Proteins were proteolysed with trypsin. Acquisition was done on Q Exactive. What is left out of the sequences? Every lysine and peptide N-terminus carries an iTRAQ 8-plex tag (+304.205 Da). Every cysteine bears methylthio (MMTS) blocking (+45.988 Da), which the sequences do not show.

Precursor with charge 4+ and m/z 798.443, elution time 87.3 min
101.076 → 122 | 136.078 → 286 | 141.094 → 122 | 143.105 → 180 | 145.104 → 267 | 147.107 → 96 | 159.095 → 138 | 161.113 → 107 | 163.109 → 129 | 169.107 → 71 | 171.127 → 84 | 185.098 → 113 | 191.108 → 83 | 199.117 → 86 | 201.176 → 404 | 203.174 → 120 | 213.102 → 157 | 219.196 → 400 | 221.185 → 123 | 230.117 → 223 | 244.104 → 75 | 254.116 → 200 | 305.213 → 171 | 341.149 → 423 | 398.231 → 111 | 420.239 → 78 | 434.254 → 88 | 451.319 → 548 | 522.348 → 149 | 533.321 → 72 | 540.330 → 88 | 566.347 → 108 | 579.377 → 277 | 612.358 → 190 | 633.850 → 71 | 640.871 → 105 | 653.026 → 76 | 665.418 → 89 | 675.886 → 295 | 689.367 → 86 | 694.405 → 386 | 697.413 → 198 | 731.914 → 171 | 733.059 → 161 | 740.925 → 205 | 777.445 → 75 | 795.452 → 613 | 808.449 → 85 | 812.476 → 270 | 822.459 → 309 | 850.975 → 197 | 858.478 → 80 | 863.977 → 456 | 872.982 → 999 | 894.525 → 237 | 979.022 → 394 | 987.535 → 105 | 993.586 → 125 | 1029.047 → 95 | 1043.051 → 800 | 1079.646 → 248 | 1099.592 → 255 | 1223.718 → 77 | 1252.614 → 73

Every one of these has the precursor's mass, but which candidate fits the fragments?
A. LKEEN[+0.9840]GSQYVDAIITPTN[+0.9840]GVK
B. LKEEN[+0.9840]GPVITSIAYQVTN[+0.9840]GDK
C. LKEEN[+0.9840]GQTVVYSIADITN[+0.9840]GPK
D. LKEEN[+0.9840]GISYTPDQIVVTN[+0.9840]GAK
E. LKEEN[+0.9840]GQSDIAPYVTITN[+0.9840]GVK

LKEEN[+0.9840]GISYTPDQIVVTN[+0.9840]GAK, candidate D.

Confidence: 0.95
Matched peaks: {"451.319": "y(1) +K", "579.377": "y(3) +GA", "694.405": "y(4) +N[+0.9840]", "795.452": "y(5) +T", "398.231": "y(5)++", "894.525": "y(6) +V", "993.586": "y(7) +V", "1223.718": "b(5)", "612.358": "b(5)++", "640.871": "b(6)++ +G", "697.413": "b(7)++ +I", "740.925": "b(8)++ +S", "822.459": "b(9)++ +Y", "872.982": "b(10)++ +T", "979.022": "b(12)++ +PD", "1043.051": "b(13)++ +Q", "1099.592": "b(14)++ +I", "777.445": "y(5)-H2O", "731.914": "b(8)-H2O++", "863.977": "b(10)-H2O++", "136.078": "imm(Y)", "305.213": "tag ion"}